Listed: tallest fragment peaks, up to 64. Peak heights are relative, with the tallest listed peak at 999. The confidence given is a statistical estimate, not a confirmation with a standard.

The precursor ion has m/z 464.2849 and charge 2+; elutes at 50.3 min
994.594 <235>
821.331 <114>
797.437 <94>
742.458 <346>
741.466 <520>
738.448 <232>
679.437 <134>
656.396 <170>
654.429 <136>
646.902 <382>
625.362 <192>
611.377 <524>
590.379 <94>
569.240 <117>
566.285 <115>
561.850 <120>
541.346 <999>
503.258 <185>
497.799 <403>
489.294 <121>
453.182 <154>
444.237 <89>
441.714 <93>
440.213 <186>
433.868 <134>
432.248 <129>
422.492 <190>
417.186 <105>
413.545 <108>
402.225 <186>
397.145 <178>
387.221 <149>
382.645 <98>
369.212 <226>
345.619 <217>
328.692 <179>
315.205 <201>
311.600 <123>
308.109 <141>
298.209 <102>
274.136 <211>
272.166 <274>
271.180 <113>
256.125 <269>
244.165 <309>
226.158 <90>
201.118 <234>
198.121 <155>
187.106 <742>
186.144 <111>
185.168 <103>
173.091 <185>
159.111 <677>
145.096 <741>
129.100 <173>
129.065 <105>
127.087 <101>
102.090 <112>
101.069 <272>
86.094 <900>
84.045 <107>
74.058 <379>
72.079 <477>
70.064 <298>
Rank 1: SVSIPVVAR
Assignment confidence: high, 90%
Other candidates: none
Formula: C41H74N12O12
Calculated monoisotopic mass: 926.5549 Da
Precursor mass error: +0.4 ppm
Bonds covered: 3 of 8
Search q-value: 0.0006
Protein match: Putative pyridoxal biosynthesis protein (L484_026191, W9R6F5)
Location: 86-94
Observed mass: 926.555 Da
Matched peaks: 541.346 is y5 | 86.094 is L/I immonium | 187.106 is b2 | 159.111 is a2 | 741.466 is y7 | 72.079 is V immonium | 70.064 is P immonium | 256.125 is b3-H2O | 369.212 is b4-H2O | 274.136 is b3 | 387.221 is b4 | 654.429 is y6 | 271.180 is y5^2+

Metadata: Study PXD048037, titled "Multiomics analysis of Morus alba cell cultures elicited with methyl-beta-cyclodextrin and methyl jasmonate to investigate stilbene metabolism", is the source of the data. Origin (species): Morus alba. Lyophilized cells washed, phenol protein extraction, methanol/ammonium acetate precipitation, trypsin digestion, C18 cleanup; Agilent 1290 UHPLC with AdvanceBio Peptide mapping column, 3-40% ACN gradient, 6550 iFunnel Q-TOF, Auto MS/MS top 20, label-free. Experimental condition: material: suspension culture cells; extract: total protein, phenol extraction, tryptic digest. Proteins were proteolysed with trypsin. The mass spectrometer used was 6550 iFunnel Q-TOF LC/MS, with CID as the fragmentation method.